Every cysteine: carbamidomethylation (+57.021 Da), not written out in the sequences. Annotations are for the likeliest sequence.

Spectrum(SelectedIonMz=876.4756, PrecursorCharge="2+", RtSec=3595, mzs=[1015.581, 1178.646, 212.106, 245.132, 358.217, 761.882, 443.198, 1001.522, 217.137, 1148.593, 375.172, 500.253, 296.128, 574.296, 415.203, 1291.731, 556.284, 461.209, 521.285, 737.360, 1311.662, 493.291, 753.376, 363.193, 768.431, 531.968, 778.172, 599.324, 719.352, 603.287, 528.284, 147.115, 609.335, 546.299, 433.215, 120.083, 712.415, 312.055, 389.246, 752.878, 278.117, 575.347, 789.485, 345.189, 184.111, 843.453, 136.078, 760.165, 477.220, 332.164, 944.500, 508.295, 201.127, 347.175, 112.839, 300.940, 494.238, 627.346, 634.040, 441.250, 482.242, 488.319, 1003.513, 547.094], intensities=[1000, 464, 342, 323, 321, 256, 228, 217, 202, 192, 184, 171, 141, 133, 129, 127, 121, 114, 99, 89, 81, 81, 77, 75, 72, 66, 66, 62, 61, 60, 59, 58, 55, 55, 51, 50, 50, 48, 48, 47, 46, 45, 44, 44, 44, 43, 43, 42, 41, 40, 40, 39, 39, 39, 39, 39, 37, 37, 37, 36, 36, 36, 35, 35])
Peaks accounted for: 120.083 [Imm-F] | 136.078 [Imm-Y] | 147.115 [y1] | 201.127 [internal LS] | 217.137 [internal PF-CO] | 245.132 [internal PF] | 296.128 [b3-H2O] | 332.164 [internal SPF] | 358.217 [internal PFL] | 389.246 [y3] | 433.215 [a4] | 443.198 [b4-H2O] | 461.209 [b4] | 488.319 [y4] | 508.295 [y9(2+)] | 521.285 [internal PFLY] | 546.299 [a5] | 556.284 [b5-H2O] | 574.296 [b5] | 575.347 [y5] | 627.346 [internal PETLSV] | 719.352 [b6-H2O] | 737.360 [b6] | 768.431 [y13(2+)] | 789.485 [y7] | 1015.581 [y9] | 1178.646 [y10] | 1291.731 [y11]
First choice: ESPFLYPETLSVLEK
Confidence: confident, 99%
Mods: none | Mass error: +19.2 ppm | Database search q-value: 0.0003 | Precursor neutral mass: 1750.937 Da | Order taken from the database: E1-S2, P3-F4, P7-E8, T9-L10, L13-E14

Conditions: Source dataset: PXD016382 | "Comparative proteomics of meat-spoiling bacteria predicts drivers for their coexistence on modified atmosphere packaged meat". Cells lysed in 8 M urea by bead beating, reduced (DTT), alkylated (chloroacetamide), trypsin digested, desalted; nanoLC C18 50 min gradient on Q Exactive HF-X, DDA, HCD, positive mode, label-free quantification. The sample: material: bacterial cells; medium: meat simulation medium; time: exponential growth phase. The digesting enzyme was trypsin. MS instrument: Q Exactive HF-X | fragmentation: HCD.